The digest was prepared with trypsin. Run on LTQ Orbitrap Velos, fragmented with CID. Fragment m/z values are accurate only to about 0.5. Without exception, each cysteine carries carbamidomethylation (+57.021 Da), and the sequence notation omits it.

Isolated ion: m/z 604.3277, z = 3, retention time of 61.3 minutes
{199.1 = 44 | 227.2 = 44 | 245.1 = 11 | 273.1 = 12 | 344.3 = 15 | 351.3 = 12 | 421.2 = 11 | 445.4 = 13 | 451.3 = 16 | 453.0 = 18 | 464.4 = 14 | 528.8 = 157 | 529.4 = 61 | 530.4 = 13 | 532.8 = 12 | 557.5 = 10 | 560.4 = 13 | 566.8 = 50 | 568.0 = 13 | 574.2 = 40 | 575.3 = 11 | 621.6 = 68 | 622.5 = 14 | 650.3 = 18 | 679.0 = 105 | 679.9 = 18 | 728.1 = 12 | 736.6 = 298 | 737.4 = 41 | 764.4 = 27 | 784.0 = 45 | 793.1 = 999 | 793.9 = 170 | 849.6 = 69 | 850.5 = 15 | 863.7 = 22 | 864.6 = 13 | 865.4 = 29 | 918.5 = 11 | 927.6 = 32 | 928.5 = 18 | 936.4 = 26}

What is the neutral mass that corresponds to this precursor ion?
1809.961 Da, calculated as (m/z − 1.00728) × 3.

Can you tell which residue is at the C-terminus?
Arginine, R.

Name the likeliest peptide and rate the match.
1. IIIDDGEKPEIHYLR, probability 99%

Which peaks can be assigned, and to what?
199.1	a(2)+
227.2	b(2)+
566.8	y(14)+++
621.6	y(10)++
679.0	y(11)++
736.6	y(12)++
784.0	y(13)-H2O++
793.1	y(13)++
849.6	y(14)++
927.6	y(7)+
928.5	y(7)+ isotope

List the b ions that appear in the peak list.
b2.

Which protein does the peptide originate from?
DNA-directed RNA polymerase subunit beta (rpoB, Q5ZZS1, Mesomycoplasma hyopneumoniae), residues 716 to 730.